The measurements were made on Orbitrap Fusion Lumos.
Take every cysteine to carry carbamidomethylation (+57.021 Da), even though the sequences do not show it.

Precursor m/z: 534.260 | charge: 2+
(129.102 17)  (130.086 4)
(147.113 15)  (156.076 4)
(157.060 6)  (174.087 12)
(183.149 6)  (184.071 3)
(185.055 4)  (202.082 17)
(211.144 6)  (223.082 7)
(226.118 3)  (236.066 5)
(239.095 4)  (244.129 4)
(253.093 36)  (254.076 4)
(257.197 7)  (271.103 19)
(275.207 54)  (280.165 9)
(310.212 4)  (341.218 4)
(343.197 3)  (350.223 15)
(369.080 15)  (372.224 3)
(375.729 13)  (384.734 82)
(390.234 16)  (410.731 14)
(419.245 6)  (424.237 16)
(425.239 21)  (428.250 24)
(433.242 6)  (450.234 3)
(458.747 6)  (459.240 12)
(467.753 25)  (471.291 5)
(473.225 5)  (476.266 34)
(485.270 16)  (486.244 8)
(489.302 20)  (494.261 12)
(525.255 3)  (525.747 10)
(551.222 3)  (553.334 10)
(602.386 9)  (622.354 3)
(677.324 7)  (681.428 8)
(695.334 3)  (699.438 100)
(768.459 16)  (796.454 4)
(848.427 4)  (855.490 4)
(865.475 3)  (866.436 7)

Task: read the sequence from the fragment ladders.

Charge 2+ and m/z 534.260 put the neutral mass of the precursor at 1066.505 Da.

y ladder, starting at 19.018 for water plus a proton, read from the C-terminus:
y1 147.113: +128.095 = K
y2 275.207: +128.094 = K
y3 390.234: +115.027 = D
y4 489.302: +99.068 = V
y5 602.386: +113.084 = L/I
y6 699.438: +97.052 = P
y7 866.436: +166.998 = S(+79.97)
Interval from the last y ion to the full peptide (MH+): 201.08 = a gap (could be N + S, in either order)

Take a proton (1.007) as the start and read the b series from the N-terminus:
b2 202.082: +201.075 = a gap (could be N + S, in either order)
b3 369.080: +166.998 = S(+79.97)

Combined: <201.075>S[Phospho]PLVDKK. These steps give only the mass of each gap. Any L could be I.

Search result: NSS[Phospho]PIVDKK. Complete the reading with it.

201.075 = NS (calculated 201.075)
Calculated mass 1066.506 Da; observed 1066.505 Da.

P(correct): 99%
Peak annotations: 129.102 is y1-H2O | 130.086 is y1-NH3 | 147.113 is y1 | 174.087 is a2 | 183.149 is int(PI-CO) | 184.071 is b2-H2O | 185.055 is b2-NH3 | 202.082 is b2 | 211.144 is int(PI) | 244.129 is int(DK) | 257.197 is y2-H2O | 271.103 is b3-H3PO4 | 275.207 is y2 | 310.212 is int(PIV) | 341.218 is y6-H2O^2+ | 343.197 is int(VDK) | 350.223 is y6^2+ | 369.080 is b3 | 372.224 is y3-H2O | 384.734 is y7-H3PO4^2+ | 390.234 is y3 | 425.239 is int(PIVD) | 428.250 is y8-H3PO4^2+ | 471.291 is y4-H2O | 485.270 is precursor-H3PO4^2+ | 489.302 is y4 | 525.255 is precursor-H2O^2+ | 525.747 is precursor-NH3^2+ | 553.334 is int(PIVDK) | 602.386 is y5 | 681.428 is y6-H2O | 695.334 is b7-H3PO4 | 699.438 is y6 | 768.459 is y7-H3PO4 | 848.427 is y7-H2O | 855.490 is y8-H3PO4 | 866.436 is y7